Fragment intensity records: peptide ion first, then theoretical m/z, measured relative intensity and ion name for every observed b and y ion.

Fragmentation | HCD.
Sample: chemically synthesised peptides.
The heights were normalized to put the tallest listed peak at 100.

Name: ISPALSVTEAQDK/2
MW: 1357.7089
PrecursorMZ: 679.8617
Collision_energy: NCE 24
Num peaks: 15
201.12 5 b2
369.21 6 b4
461.24 2 y4
482.30 4 b5
569.33 1 b6
579.80 100 y11^2
590.28 2 y5
623.32 8 y12^2
691.33 8 y6
790.39 4 y7
877.43 15 y8
990.51 8 y9
1061.55 3 y10
1158.60 8 y11
1245.63 1 y12

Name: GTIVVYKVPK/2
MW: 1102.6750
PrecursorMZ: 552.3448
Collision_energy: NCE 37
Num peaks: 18
147.11 17 y1
159.08 16 b2
244.17 100 y2
272.16 32 b3
317.70 2 y5^2
343.23 35 y3
367.23 5 y6^2
371.23 20 b4
416.77 5 y7^2
470.30 4 b5
471.33 11 y4
473.31 4 y8^2
633.36 2 b6
634.39 33 y5
733.46 43 y6
832.53 24 y7
860.52 6 b8
945.61 3 y8

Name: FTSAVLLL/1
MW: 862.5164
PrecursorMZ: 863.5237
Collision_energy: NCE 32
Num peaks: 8
245.19 27 y2
249.12 47 b2
336.16 20 b3
358.27 4 y3
407.19 100 b4
506.26 95 b5
619.34 53 b6
732.43 9 b7

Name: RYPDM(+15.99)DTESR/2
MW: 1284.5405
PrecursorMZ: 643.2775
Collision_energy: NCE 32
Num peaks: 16
175.12 17 y1
262.15 100 y2
320.17 11 b2
391.19 3 y3
483.70 4 y8^2
492.24 64 y4
532.25 57 b4
607.27 5 y5
679.29 1 b5
754.30 24 y6
794.31 22 b6
895.36 3 b7
966.38 9 y8
1024.40 31 b8
1111.44 6 b9
1129.45 10 y9

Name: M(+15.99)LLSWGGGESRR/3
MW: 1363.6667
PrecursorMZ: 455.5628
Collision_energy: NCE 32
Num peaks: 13
175.12 13 y1
209.63 7 y3^2
261.13 14 b2
331.17 2 y6^2
359.68 25 y7^2
374.21 9 b3
418.25 5 y3
452.72 29 y8^2
496.24 96 y9^2
552.78 100 y10^2
609.32 20 y11^2
661.34 2 y6
718.36 6 y7

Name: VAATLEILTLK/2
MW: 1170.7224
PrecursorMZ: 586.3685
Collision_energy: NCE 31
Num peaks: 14
147.11 8 y1
171.11 84 b2
242.15 21 b3
260.20 7 y2
343.20 7 b4
361.24 22 y3
415.27 9 y7^2
474.33 16 y4
587.41 22 y5
716.46 48 y6
829.54 53 y7
930.59 60 y8
1001.62 100 y9
1072.66 43 y10

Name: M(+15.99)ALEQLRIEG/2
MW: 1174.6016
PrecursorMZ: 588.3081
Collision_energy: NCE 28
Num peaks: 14
205.08 8 y2
219.08 100 b2
318.17 11 y3
332.16 85 b3
429.73 12 b7^2
461.21 13 b4
474.27 35 y4
486.27 3 b8^2
587.35 29 y5
715.41 35 y6
844.45 60 y7
858.45 5 b7
957.54 30 y8
1028.57 5 y9

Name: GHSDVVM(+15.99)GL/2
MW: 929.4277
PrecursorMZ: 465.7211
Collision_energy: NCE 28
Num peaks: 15
132.10 25 y1
189.12 66 y2
195.09 18 b2
282.12 4 b3
298.15 8 b6^2
336.16 39 y3
371.66 16 b7^2
397.15 15 b4
400.17 4 b8^2
435.23 3 y4
496.22 52 b5
595.28 100 b6
736.35 2 y7
742.32 42 b7
799.34 26 b8

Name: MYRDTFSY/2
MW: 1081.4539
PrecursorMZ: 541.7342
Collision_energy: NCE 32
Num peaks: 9
182.08 100 y1
269.11 56 y2
451.21 8 b3
566.24 11 b4
667.29 30 b5
788.36 12 y6
814.36 52 b6
901.39 44 b7
951.42 14 y7

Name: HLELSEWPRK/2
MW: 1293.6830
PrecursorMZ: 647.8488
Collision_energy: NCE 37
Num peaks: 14
147.11 14 y1
251.15 86 b2
380.19 9 b3
400.27 14 y3
458.26 8 y7^2
493.28 4 b4
574.80 5 b9^2
586.35 27 y4
715.39 6 y5
802.42 23 y6
895.43 4 b7
915.50 32 y7
1044.55 100 y8
1157.63 49 y9

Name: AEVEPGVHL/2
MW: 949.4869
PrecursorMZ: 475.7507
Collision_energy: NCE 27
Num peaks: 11
201.09 58 b2
261.66 9 y5^2
269.16 23 y2
300.16 14 b3
368.23 2 y3
425.25 5 y4
429.20 4 b4
522.30 100 y5
651.35 15 y6
750.41 36 y7
879.46 2 y8

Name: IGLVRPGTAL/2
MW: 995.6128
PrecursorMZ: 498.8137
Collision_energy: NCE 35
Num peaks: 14
132.10 11 y1
171.11 12 b2
203.14 5 y2
284.20 6 b3
397.75 1 b8^2
458.26 10 y5
539.37 8 b5
614.36 16 y6
693.44 1 b7
713.43 34 y7
794.49 7 b8
826.51 24 y8
865.53 10 b9
883.54 100 y9